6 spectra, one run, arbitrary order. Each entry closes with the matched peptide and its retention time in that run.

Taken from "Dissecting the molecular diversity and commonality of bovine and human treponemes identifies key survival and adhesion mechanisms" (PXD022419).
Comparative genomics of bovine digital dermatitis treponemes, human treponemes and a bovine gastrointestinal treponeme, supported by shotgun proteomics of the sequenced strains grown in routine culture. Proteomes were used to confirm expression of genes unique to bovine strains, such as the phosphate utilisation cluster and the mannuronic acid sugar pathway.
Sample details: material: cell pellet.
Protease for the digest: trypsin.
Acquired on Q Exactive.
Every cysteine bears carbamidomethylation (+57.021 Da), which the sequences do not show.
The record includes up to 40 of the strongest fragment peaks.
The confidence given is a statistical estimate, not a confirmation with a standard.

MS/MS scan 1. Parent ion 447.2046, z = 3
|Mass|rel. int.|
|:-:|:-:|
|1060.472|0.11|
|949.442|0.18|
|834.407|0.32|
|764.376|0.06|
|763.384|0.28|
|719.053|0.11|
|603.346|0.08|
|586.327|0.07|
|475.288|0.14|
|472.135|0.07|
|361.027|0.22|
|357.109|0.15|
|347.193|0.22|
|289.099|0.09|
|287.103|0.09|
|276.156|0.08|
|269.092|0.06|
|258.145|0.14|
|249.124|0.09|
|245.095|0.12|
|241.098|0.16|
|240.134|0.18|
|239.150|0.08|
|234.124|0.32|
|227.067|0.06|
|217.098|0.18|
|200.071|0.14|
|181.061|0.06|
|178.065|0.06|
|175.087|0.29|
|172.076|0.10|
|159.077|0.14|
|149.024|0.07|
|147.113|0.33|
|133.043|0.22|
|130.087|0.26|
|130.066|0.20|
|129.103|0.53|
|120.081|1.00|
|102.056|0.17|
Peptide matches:
1. NFEDACQKAEK, probability 0.99
Peak labels:
- 102.056: immonium E
- 120.081: immonium F
- 129.103: y1-H2O
- 130.087: y1-NH3
- 133.043: immonium C(cam)
- 147.113: y1
- 234.124: a2
- 245.095: b2-NH3
- 258.145: y2-H2O
- 276.156: y2
- 289.099: int(CQ)
- 347.193: y3
- 475.288: y4
- 603.346: y5
- 763.384: y6
- 834.407: y7
- 949.442: y8
- 1060.472: y9-H2O
Retention time: 20.3 min

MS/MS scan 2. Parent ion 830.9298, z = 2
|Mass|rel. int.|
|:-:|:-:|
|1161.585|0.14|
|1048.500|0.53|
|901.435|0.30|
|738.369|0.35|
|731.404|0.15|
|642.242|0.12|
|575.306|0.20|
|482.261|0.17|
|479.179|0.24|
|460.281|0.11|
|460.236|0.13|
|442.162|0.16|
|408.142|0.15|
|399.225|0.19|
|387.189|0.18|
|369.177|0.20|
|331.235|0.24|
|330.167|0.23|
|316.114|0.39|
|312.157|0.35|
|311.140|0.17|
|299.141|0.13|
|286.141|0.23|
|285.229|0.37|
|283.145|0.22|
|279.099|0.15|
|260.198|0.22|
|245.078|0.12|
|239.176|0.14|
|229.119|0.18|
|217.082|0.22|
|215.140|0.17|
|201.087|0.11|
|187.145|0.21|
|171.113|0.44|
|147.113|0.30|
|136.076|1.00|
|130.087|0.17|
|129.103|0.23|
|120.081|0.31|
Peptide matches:
1. LGLDTLFYYDEALK, probability 0.99
Peak labels:
- 120.081: immonium F
- 129.103: y1-H2O
- 130.087: y1-NH3
- 136.076: immonium Y
- 147.113: y1
- 171.113: b2
- 187.145: int(TL-CO)
- 201.087: int(EA)
- 215.140: int(TL)
- 217.082: int(DT)
- 229.119: int(LD)
- 245.078: int(DE)
- 260.198: y2
- 279.099: int(YD)
- 283.145: int(FY-CO)
- 286.141: int(GLD)
- 311.140: int(FY)
- 312.157: int(LDT-H2O)
- 316.114: int(DEA)
- 330.167: int(LDT)
- 331.235: y3
- 387.189: int(GLDT)
- 399.225: b4
- 408.142: int(YDE)
- 442.162: int(YYD)
- 460.281: y4
- 479.179: int(YDEA)
- 482.261: b5-H2O
- 575.306: y5
- 738.369: y6
- 901.435: y7
- 1048.500: y8
- 1161.585: y9
Retention time: 77.6 min

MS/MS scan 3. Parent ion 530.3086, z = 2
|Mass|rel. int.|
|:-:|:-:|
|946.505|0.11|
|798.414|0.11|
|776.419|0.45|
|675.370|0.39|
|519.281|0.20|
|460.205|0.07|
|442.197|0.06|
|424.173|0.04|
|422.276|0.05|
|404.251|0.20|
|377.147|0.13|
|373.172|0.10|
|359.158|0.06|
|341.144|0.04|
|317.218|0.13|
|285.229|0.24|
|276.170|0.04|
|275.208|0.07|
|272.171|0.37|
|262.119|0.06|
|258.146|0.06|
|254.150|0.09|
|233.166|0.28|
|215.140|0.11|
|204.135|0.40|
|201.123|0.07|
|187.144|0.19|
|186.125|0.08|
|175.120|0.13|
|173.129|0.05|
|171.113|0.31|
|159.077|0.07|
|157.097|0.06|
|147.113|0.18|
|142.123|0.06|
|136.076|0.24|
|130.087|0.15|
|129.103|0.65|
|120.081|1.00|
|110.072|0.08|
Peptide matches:
1. LGLTGVDSIGK, probability 0.99
Peak labels:
- 129.103: y1-H2O
- 130.087: y1-NH3
- 147.113: y1
- 171.113: b2
- 186.125: y2-H2O
- 204.135: y2
- 258.146: int(TGV)
- 317.218: y3
- 359.158: int(GVDS)
- 373.172: int(TGVD)
- 404.251: y4
- 519.281: y5
- 675.370: y7
- 776.419: y8
Retention time: 45.4 min

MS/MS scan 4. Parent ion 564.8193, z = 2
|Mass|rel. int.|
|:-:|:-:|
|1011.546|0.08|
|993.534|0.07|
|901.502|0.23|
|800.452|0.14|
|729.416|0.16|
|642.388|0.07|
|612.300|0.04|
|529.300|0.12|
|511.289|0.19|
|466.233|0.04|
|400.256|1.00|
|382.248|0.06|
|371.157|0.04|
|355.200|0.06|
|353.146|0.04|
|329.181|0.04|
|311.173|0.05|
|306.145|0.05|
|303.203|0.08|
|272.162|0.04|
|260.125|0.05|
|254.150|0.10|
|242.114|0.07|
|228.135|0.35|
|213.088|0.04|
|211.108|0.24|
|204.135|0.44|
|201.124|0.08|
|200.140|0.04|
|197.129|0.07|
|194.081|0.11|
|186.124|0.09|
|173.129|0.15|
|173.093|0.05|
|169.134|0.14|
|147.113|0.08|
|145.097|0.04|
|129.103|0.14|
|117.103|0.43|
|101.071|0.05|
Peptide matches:
1. VQTASIEPVGK, probability 0.99
Peak labels:
- 101.071: immonium Q
- 129.103: y1-H2O
- 145.097: int(TA-CO)
- 147.113: y1
- 169.134: int(PV-CO)
- 173.093: int(TA)
- 173.129: int(SI-CO)
- 186.124: y2-H2O
- 197.129: int(PV)
- 200.140: a2
- 201.124: int(SI)
- 204.135: y2
- 211.108: b2-NH3
- 228.135: b2
- 242.114: int(TAS-H2O)
- 254.150: int(PVG)
- 260.125: int(TAS)
- 272.162: int(ASI)
- 303.203: y3
- 311.173: b3-H2O
- 329.181: b3
- 382.248: y4-H2O
- 400.256: y4
- 511.289: y5-H2O
- 529.300: y5
- 642.388: y6
- 729.416: y7
- 800.452: y8
- 901.502: y9
- 1011.546: y10-H2O
Retention time: 29.2 min

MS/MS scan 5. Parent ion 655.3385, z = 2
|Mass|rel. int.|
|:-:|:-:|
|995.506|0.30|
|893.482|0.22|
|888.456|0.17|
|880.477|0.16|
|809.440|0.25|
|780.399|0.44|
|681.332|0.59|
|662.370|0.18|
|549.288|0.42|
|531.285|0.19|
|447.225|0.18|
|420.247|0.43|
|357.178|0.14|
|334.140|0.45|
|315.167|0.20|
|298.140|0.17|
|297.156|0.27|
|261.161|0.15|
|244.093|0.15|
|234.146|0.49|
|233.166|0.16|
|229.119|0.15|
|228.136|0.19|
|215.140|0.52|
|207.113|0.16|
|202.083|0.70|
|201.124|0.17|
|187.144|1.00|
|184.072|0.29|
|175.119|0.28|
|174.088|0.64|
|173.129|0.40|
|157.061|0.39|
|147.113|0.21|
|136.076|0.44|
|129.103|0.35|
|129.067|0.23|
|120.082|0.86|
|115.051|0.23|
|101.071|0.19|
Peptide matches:
1. NSIDAFIESVSK, probability 0.99
Peak labels:
- 120.082: immonium F
- 129.103: y1-H2O
- 147.113: y1
- 173.129: int(SI-CO)
- 174.088: a2
- 184.072: b2-H2O
- 201.124: int(SI)
- 202.083: b2
- 229.119: int(ID)
- 233.166: int(FI-CO)
- 234.146: y2
- 261.161: int(FI)
- 297.156: b3-H2O
- 298.140: b3-NH3
- 315.167: b3
- 334.140: int(DAF)
- 420.247: y4
- 447.225: int(IDAF)
- 549.288: y5
- 662.370: y6
- 809.440: y7
- 880.477: y8
- 995.506: y9
Retention time: 63.4 min

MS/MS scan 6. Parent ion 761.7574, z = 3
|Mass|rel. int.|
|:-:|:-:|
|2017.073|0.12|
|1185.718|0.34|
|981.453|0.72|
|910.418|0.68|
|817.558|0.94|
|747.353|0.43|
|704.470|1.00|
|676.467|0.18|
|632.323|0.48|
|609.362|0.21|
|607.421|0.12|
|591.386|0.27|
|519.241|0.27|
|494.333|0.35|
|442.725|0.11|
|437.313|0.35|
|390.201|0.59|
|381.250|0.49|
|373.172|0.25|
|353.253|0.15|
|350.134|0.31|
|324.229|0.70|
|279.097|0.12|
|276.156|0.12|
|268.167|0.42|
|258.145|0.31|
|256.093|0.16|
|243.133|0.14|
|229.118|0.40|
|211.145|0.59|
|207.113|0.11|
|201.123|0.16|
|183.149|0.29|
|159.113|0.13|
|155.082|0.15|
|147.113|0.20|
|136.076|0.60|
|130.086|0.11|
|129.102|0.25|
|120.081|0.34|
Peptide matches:
1. LPILPGIIIDASVAYDLENEK, probability 0.99
Peak labels:
- 129.102: y1-H2O
- 130.086: y1-NH3
- 136.076: immonium Y
- 147.113: y1
- 155.082: int(PG)
- 183.149: a2
- 201.123: int(ID-CO)
- 211.145: b2
- 229.118: int(ID)
- 243.133: int(LE)
- 258.145: y2-H2O
- 268.167: int(LPG)
- 276.156: y2
- 279.097: int(YD)
- 324.229: b3
- 350.134: int(AYD)
- 373.172: y3-NH3
- 381.250: int(ILPG)
- 390.201: y3
- 437.313: b4
- 494.333: int(PGIII)
- 519.241: y4
- 591.386: b6
- 609.362: int(PGIIID)
- 632.323: y5
- 704.470: b7
- 747.353: y6
- 817.558: b8
- 910.418: y7
- 981.453: y8
- 1185.718: b12-H2O
Retention time: 87.3 min